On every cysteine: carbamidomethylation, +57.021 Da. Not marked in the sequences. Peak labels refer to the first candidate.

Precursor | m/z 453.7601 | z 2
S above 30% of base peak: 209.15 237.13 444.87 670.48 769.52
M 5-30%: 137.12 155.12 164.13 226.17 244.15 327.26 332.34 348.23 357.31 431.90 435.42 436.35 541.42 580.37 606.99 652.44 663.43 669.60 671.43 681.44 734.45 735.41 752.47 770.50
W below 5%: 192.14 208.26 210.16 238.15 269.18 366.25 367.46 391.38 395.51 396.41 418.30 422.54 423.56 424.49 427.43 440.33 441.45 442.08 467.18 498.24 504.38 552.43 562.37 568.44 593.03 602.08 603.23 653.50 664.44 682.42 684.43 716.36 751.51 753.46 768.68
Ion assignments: 155.12: y1; 226.17: y2; 327.26: y3; 440.33: y4; 541.42: y5; 670.48: y6; 769.52: y7; 237.13: b2; 366.25: b3; 580.37: b5; 681.44: b6; 752.47: b7; 137.12: y1-H2O; 652.44: y6-H2O; 751.51: y7-H2O; 348.23: b3-H2O; 562.37: b5-H2O; 663.43: b6-H2O; 734.45: b7-H2O; 209.15: a2; 444.87: prec-H2O++; 664.44: b6-H2O 13C; 671.43: y6 13C; 682.42: b6 13C; 735.41: b7-H2O 13C; 753.46: b7 13C; 770.50: y7 13C
Best match: HVETLTAK(+8.01)
Match probability: 99%
PTMs: a heavy SILAC label on K8
Molecular formula: C33[13C]6H67N9[15N]2O13
Calculated monoisotopic mass: 905.5062 Da
Intensity explained: 74%
Cleavages seen: 7 of 7
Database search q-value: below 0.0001

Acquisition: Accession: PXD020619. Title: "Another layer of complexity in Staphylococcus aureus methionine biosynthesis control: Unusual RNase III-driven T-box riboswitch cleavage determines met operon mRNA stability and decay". Source species: Staphylococcus aureus subsp. aureus str. Newman. Digested with trypsin. Frag. method: CID. MS2 resolution: low (0.5 m/z tolerance).